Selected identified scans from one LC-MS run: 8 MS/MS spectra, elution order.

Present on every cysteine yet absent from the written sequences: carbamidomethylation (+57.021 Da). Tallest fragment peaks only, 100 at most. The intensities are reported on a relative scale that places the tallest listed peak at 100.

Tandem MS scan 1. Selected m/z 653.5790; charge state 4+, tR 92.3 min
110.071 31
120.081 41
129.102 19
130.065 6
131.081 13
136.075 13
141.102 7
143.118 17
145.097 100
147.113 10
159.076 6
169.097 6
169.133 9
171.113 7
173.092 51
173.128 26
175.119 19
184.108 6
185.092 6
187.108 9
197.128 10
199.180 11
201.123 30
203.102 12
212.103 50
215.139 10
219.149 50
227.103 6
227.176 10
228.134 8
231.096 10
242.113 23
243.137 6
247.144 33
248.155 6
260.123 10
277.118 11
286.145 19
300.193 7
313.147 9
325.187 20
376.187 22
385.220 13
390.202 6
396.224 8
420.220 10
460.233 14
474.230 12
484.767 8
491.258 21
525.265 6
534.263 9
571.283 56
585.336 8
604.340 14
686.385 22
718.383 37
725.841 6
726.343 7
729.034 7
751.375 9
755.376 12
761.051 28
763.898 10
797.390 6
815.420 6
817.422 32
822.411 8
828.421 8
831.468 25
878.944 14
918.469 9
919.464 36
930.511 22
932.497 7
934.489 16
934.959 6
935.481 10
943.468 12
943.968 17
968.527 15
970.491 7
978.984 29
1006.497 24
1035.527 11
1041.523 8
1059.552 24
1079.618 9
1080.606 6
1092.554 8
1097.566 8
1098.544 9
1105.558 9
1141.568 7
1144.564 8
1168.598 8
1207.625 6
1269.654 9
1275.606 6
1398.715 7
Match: TASAPNLAETEKETAEHLNLAGTSR (0.99)
Mods: none | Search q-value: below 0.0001
Assigned peaks:
145.097  a2
173.092  b2
718.383  y7
110.071  imm(H)
978.984  y18^2
761.051  y21^3
831.468  y8
242.113  b3-18
491.258  y5
325.187  PNL internal
175.119  y1
943.968  y17^2 iso1
968.527  y9
878.944  y16^2
604.340  y6
474.230  y5-17
943.468  y17^2
1035.527  y19^2
260.123  b3
420.220  y4
763.898  y14^2
1269.654  y12
313.147  b4-18
484.767  y9^2
1097.566  y10
396.224  APNL internal
1092.554  y20^2
828.421  y15^2
1168.598  y11
525.265  PNLAE internal
934.959  y17-17^2
Probably co-isolated: GIDPPHSLTPEMIPPSDR, 3+, precursor 653.66. Ions: b2 171.113, y5 571.283, b8 817.422, b9 918.469, b11 1144.564, b12 1275.606

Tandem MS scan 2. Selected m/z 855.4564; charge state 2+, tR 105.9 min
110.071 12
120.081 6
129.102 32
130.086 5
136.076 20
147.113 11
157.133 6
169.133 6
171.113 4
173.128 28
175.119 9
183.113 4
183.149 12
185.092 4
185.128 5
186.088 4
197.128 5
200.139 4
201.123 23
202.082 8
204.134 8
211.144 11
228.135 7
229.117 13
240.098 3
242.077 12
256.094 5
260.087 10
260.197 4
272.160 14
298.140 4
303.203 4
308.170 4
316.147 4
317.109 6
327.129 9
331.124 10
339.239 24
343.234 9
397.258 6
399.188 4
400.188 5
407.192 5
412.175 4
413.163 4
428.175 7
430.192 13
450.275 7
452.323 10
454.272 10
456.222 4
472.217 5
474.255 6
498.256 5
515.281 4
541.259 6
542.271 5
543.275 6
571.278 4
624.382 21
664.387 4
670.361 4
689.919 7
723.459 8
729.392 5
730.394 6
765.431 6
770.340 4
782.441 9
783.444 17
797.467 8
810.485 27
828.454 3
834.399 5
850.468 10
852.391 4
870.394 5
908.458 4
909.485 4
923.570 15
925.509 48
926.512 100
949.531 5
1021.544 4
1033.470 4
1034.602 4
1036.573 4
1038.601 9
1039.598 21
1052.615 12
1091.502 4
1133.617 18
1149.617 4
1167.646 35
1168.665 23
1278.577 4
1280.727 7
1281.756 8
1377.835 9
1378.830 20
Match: IDSNLDELSVGLGHLK (0.99)
Mods: none | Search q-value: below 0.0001
Assigned peaks:
1167.646  y11
129.102  y1-18
810.485  y8
201.123  a2
624.382  y6
923.570  y9
430.192  b4
229.117  b2
1052.615  y10
110.071  imm(H)
147.113  y1
454.272  y4
723.459  y7
1280.727  y12
228.135  GLG internal
397.258  y3
317.109  DSN internal
543.275  b5
130.086  y1-17
413.163  b4-17
316.147  b3
308.170  LGH internal
412.175  b4-18
515.281  a5
1034.602  y10-18
298.140  b3-18
1149.617  y11-18
260.197  y2
Probably co-isolated: YGGPPPDSVYSGQQPSVGTEIFVGK, 3+, precursor 856.09. Ions: y2 204.134, y3 303.203, y4 450.275, b5 472.217, y8 850.468, y9 949.531, b10 1033.470, y10 1036.573, y11 1133.617

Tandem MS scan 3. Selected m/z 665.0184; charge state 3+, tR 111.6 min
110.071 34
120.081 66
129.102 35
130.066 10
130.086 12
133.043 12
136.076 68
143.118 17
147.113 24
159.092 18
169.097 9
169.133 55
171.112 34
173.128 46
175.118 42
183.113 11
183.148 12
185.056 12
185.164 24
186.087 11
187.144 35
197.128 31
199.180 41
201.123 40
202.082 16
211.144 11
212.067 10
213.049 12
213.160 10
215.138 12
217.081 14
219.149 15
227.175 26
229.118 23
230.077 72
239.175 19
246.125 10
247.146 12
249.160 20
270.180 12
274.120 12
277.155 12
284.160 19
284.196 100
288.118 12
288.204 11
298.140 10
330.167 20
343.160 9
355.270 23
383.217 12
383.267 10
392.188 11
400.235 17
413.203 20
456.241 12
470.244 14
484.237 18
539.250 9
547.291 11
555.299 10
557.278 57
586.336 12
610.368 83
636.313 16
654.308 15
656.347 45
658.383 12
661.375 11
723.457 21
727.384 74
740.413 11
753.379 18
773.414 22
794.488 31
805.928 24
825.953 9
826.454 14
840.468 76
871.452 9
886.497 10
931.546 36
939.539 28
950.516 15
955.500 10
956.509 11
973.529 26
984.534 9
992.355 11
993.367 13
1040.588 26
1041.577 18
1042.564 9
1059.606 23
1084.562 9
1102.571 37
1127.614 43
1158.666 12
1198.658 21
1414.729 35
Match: DNLTDLYVQHAIPLPQR (0.99)
Mods: none | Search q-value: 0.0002
Assigned peaks:
610.368  y5
230.077  b2
136.076  imm(Y)
175.118  y1
931.546  y8
110.071  imm(H)
794.488  y7
1059.606  y9
723.457  y6
330.167  LTD internal
400.235  y3
202.082  a2
654.308  b6-18
826.454  y14^2 iso1
1158.666  y10
213.049  b2-17
661.375  y11^2
212.067  b2-18
825.953  y14^2
343.160  b3
Probably co-isolated: LGLVPVSEASTVIAVSSAHR, 3+, precursor 665.04. Ions: b2 171.112, b3 284.196, y3 383.217, b4 383.267, y4 470.244, y5 557.278, y6 656.347, y7 727.384, y8 840.468, y9 939.539, y10 1040.588, y11 1127.614, y12 1198.658, y14 1414.729

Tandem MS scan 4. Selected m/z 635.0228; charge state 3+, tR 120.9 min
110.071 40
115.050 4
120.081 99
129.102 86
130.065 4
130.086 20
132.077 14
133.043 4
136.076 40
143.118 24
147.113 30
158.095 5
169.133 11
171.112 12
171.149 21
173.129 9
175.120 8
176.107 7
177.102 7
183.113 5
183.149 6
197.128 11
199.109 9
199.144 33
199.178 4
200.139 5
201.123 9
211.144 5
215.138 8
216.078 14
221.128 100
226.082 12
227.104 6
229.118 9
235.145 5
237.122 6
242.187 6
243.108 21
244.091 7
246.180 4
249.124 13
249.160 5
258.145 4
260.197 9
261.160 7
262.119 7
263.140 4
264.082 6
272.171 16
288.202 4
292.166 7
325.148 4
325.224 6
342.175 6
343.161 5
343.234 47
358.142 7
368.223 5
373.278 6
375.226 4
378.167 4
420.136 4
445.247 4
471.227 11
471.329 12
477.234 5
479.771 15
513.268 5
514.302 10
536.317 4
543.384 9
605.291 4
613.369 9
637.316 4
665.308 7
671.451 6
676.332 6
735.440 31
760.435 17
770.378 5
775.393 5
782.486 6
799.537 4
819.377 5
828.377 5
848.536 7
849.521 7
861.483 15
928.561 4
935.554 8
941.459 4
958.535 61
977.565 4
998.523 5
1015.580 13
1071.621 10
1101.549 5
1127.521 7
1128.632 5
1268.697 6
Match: GIQDVYVLSEQQGLLLK (0.99)
Mods: none | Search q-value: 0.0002
Assigned peaks:
129.102  y1-18
136.076  imm(Y)
147.113  y1
143.118  a2
130.086  y1-17
1015.580  y9
171.112  b2
260.197  y2
543.384  y5
373.278  y3
676.332  b6
242.187  y2-18
671.451  y6
782.486  y7-17
513.268  b5
775.393  b7
928.561  y8
Probably co-isolated: VVLPTFVLEPR, 2+, precursor 635.39. Ions: y1 175.120, b2 199.144, y2 272.171, y4 514.302, y5 613.369, y6 760.435, y7 861.483, y8 958.535, y9 1071.621

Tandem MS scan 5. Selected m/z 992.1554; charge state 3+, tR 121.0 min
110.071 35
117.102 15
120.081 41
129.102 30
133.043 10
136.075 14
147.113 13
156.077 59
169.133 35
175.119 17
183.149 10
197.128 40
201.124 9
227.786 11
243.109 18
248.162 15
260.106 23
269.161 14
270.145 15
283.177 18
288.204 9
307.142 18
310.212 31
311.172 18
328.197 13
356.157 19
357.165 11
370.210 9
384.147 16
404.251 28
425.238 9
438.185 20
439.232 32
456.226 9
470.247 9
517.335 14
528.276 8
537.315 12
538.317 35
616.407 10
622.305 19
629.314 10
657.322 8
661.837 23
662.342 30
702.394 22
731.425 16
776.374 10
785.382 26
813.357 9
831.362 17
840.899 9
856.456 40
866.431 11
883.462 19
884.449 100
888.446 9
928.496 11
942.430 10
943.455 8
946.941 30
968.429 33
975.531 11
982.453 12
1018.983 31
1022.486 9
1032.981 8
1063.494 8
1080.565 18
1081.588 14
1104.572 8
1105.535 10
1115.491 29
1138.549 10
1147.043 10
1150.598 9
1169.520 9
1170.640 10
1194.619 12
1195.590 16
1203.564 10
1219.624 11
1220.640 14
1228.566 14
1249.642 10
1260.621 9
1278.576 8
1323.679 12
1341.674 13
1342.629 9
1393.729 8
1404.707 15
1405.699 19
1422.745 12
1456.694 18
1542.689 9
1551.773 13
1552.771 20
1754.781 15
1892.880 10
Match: VCPVLIDLTAPDSNDDVKTEAVAIMCK (0.99)
Mods: only the fixed ones | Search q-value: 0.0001
Assigned peaks:
1018.983  b19-17^2
946.941  y17^2
129.102  y1-18
260.106  b2
438.185  y3
622.305  y5
307.142  y2
147.113  y1
982.453  y18^2
357.165  b3
133.043  imm(C(cam))
1892.880  y17
1203.564  y22^2
1147.043  y21^2
1249.642  y11
1260.621  b24-17^2
1022.486  y9
456.226  b4
840.899  y15^2
1150.598  y10
1032.981  y19^2

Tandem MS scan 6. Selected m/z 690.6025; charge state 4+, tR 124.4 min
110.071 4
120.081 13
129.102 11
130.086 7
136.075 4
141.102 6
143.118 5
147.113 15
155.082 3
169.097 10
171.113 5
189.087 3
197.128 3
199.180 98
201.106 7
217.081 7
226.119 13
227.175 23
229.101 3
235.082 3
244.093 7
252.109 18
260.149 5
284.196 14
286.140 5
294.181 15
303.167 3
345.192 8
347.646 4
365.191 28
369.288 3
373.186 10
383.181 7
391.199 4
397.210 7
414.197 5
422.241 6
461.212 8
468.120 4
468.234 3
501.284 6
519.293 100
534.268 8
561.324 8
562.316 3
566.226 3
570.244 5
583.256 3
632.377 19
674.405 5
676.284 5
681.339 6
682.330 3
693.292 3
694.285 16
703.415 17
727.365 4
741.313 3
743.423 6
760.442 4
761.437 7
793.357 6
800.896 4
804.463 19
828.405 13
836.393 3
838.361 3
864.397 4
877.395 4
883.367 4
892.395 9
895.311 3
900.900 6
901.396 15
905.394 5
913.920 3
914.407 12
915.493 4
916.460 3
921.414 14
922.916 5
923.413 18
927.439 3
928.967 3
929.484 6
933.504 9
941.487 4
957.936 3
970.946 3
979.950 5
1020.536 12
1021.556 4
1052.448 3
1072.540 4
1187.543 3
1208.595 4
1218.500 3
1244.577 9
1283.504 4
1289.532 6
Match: NHIPVLSPALTDGSLGDMIFFHSYK (0.99)
Mods: none | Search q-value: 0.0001
Assigned peaks:
365.191  b3
252.109  b2
147.113  y1
120.081  imm(F)
828.405  y6
129.102  y1-18
1244.577  y10
534.268  y4
561.324  b5
130.086  y1-17
397.210  y3
761.437  b7
743.423  b7-18
681.339  y5
674.405  b6
941.487  y7
1072.540  y8
136.075  imm(Y)
110.071  imm(H)
1187.543  y9
235.082  b2-17

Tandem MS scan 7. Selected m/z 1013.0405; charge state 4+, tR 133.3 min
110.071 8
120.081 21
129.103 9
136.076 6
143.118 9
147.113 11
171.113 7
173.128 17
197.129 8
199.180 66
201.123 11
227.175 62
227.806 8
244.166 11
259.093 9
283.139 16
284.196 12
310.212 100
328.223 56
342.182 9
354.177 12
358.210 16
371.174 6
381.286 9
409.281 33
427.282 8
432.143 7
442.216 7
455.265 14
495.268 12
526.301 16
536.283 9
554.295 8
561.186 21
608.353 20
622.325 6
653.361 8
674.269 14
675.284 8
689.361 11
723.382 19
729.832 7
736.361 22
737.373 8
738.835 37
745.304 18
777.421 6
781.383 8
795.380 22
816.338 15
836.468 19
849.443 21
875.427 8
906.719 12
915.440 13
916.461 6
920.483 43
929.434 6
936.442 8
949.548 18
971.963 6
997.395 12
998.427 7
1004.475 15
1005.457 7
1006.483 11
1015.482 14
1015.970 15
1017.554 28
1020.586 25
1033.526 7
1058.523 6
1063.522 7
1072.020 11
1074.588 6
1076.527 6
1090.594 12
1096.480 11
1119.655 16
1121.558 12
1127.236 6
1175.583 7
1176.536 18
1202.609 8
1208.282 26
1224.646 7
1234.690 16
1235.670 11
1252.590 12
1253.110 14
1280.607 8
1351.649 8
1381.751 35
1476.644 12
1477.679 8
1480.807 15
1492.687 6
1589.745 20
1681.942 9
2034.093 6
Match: IITVPPFLAYGEEGDGKDIPGQASLVFDVALLDLHNPK (0.90)
Mods: none | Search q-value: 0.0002
Assigned peaks:
310.212  b3-18
199.180  a2
227.175  b2
328.223  b3
1381.751  y12
409.281  b4-18
1017.554  y19^2
1208.282  y34^3
1020.586  y9
120.081  imm(F)
608.353  y5
836.468  y7
723.382  y6
949.548  y8
173.128  TV-28 internal
1234.690  y11
1119.655  y10
358.210  y3
526.301  PPFLA internal
283.139  PGQ internal
1480.807  y13
455.265  PPFL internal
354.177  PGQA internal
495.268  y4
201.123  TV internal
147.113  y1
244.166  y2
129.103  y1-18
259.093  EE internal
342.182  PPF internal
197.129  VP internal
554.295  PGQASL internal
110.071  imm(H)
2034.093  y19
136.076  imm(Y)
Probably co-isolated: GILGYTEDQVVSCDFNSNSHSSTFDAGAGIALNDNFVK, 4+, precursor 1013.22. Ions: b2 171.113, b3 284.196, y5 622.325, y6 736.361, y7 849.443, y8 920.483, b10 1076.527, y10 1090.594

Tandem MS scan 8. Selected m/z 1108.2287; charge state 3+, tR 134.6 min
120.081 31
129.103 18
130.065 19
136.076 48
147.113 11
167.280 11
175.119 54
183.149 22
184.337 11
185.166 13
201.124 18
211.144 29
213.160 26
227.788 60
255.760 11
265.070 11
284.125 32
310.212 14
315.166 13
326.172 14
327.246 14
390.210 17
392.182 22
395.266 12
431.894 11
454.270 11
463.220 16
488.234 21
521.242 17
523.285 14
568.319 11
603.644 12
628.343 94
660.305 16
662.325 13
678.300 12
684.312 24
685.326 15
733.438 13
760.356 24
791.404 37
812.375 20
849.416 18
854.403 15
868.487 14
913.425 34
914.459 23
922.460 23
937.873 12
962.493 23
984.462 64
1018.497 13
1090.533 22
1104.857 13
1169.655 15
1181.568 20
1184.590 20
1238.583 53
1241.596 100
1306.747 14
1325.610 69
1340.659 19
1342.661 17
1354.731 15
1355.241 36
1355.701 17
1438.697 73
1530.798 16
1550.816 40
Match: VLLSICSLLTDCNPADPLVGSIATQYMTNR (0.90)
Mods: only the fixed ones | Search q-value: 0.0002
Assigned peaks:
1241.596  y11
984.462  y8
175.119  y1
136.076  imm(Y)
1550.816  y14
913.425  y7
284.125  PAD internal
213.160  b2
684.312  y5
812.375  y6
1184.590  y10
1340.659  y12
390.210  y3
521.242  y4
868.487  b8-18
310.212  PLV internal
326.172  DPL internal
185.166  a2
662.325  y12-17^2
395.266  b4-18
454.270  PLVGS internal

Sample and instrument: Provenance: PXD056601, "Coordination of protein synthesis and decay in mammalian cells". Source organism: Mus musculus. Proteolysis was carried out with trypsin. The fragmentation method was HCD, and the measurements were made on Orbitrap Exploris 480.